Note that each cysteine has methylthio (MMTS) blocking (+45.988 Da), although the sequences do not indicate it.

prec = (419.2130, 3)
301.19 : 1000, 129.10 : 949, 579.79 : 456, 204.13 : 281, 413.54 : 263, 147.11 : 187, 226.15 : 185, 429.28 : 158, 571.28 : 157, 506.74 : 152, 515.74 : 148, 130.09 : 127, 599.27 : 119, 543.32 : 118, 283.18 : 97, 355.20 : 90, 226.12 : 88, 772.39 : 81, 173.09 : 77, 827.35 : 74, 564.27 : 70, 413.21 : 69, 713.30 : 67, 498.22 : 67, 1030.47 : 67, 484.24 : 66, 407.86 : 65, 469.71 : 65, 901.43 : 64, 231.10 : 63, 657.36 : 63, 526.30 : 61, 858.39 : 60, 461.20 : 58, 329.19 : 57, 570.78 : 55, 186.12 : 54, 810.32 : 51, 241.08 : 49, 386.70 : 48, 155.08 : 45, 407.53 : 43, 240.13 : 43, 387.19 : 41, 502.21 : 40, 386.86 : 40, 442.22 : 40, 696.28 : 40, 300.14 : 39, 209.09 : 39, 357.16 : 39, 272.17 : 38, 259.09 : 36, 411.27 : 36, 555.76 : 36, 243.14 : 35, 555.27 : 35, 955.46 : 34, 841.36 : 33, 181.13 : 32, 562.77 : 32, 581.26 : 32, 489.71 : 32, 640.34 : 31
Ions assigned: 129.10 y(1)-H2O; 130.09 y(1)-NH3; 147.11 y(1); 155.08 int PG; 186.12 y(2)-H2O; 204.13 y(2); 226.15 b(2); 231.10 int EE-CO; 241.08 int EE-H2O; 243.14 int NK; 259.09 int EE; 272.17 y(5) 2+; 283.18 y(3)-H2O; 300.14 b(5) 2+; 301.19 y(3); 329.19 y(6) 2+; 355.20 b(3); 357.16 b(6) 2+; 386.70 y(7) 2+; 386.86 y(10) 3+; 411.27 y(4)-H2O; 413.21 parent-H2O 3+; 413.54 parent-NH3 3+; 429.28 y(4); 442.22 y(8)-H2O 2+; 469.71 b(8)-NH3 2+; 484.24 b(4); 502.21 int KEED; 506.74 y(9)-H2O 2+; 515.74 y(9) 2+; 526.30 y(5)-NH3; 543.32 y(5); 555.27 b(10) 2+; 555.76 b(10) 2+ 13C; 570.78 y(10)-H2O 2+; 571.28 y(10)-NH3 2+; 579.79 y(10) 2+; 581.26 b(5)-H2O; 599.27 b(5); 640.34 y(6)-NH3; 657.36 y(6); 696.28 b(6)-NH3; 713.30 b(6); 772.39 y(7); 810.32 b(7)-NH3; 827.35 b(7); 901.43 y(8); 1030.47 y(9)
Leading candidate: PKEEDNNKPGK
Reliability: almost certain
Precursor mass error: -2.6 ppm; Intensity explained: 88%; Observed mass: 1254.617 Da; Peptide ends: one end was not made by the enzyme; Order taken from the database: none

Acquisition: Proteins were subjected to digestion with trypsin. Tandem mass spectra were obtained by HCD.